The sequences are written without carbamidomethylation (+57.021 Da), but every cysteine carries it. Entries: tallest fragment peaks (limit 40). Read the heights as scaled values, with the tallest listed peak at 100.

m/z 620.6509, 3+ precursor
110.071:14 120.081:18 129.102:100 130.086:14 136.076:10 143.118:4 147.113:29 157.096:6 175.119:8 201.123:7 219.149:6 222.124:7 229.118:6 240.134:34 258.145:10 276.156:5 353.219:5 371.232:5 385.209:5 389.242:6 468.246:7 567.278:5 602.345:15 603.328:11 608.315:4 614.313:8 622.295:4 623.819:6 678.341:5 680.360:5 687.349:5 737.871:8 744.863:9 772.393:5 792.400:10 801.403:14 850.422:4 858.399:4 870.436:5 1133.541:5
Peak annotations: 129.10: y1-H2O | 130.09: y1-NH3 | 147.11: y1 | 240.13: b2-H2O | 258.15: b2 | 353.22: b3-H2O | 371.23: b3 | 567.28: y10++ | 614.31: b5 | 623.82: y11++ | 1133.54: y10
Call: KELQDLEQMLEGALDK
Estimated probability: 90%
PTMs: none
Elemental formula: C79H134N20O29S
Theoretical neutral mass: 1858.9346 Da
Precursor error: -2.0 ppm
Explained intensity: 51%
Protein match: Gasdermin-A2 (Gsdma2, Q32M21)
Protein's organism: Mus musculus
Residues the ladder does not order: K1-E2, Q4-D5, E7-D15

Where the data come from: Species listed for the study: Homo sapiens and Mus musculus. Sample conditions: strain: C57BL/6; material: cerebellum; genotype: Sacs knockout; extract: whole tissue lysate (8 M urea); method: Orbitrap Exploris 480. The proteins underwent trypsin digestion. For these spectra the fragmentation method was HCD.